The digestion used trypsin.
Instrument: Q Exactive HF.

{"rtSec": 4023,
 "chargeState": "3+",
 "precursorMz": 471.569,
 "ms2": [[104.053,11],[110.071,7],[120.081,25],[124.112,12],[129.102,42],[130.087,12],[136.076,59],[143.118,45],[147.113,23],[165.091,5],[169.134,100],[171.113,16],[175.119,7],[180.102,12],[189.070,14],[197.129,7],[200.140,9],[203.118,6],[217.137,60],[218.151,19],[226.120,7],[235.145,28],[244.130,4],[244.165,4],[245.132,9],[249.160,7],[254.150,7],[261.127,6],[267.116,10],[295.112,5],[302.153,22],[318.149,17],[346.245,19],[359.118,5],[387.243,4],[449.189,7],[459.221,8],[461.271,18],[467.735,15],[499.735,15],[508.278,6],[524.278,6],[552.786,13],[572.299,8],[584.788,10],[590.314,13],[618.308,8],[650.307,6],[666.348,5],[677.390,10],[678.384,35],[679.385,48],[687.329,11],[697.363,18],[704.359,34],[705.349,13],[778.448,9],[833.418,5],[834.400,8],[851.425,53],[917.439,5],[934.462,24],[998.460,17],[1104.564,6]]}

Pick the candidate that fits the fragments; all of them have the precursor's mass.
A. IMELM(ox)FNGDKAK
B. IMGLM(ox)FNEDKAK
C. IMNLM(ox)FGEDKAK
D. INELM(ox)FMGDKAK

Option B: IMGLM(ox)FNEDKAK.

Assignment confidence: 99%
Peak annotations: 104.053 = M immonium | 120.081 = F immonium | 129.102 = y1-H2O+ | 130.087 = y1-NH3+ | 147.113 = y1+ | 200.140 = y2-H2O+ | 217.137 = a2+ | 218.151 = y2+ | 245.132 = b2+ | 302.153 = b3+ | 318.149 = int(GLM(ox)) | 346.245 = y3+ | 359.118 = int(NED) | 449.189 = int(MGLM(ox)) | 461.271 = y4+ | 467.735 = y8-CH4SO++ | 499.735 = y8++ | 552.786 = y10-CH4SO++ | 572.299 = y5-H2O+ | 584.788 = y10++ | 590.314 = y5+ | 618.308 = y11-CH4SO++ | 650.307 = y11++ | 687.329 = y6-NH3+ | 704.359 = y6+ | 833.418 = y7-H2O+ | 834.400 = y7-NH3+ | 851.425 = y7+ | 934.462 = y8-CH4SO+ | 998.460 = y8+ | 1104.564 = y10-CH4SO+